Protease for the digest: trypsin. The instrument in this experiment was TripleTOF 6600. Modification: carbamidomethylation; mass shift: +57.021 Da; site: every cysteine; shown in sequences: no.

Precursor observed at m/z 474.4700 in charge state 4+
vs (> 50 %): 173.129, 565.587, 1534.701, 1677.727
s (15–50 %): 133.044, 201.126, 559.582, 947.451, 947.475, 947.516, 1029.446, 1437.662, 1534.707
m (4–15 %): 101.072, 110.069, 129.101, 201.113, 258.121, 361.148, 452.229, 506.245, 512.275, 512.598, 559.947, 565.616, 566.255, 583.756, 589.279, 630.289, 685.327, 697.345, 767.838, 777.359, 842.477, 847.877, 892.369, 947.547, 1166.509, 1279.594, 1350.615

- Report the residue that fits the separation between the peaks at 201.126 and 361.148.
  gap=160.022; residue=cysteine (C) with carbamidomethylation; residue mass=160.031

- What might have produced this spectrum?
  TVCPSALHHDSTHYNR (99%)

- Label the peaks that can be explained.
  y14 3+ 565.587, a2 173.129, y14-NH3 1677.727, b2 201.126, y12 1437.662, y13 1534.707, immonium C(cam) 133.044, y8 1029.446, y14 2+ 847.877, y7 892.369, y10 1279.594, y13 2+ 767.838, immonium H 110.069, y11 1350.615, y9 2+ 583.756, y6 777.359, y3 452.229, y4 589.279, y9 1166.509, b3 361.148

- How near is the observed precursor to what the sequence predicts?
  The calculated value is m/z 474.4708, and the resulting error is -1.7 ppm.

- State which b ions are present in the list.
  b2 and b3.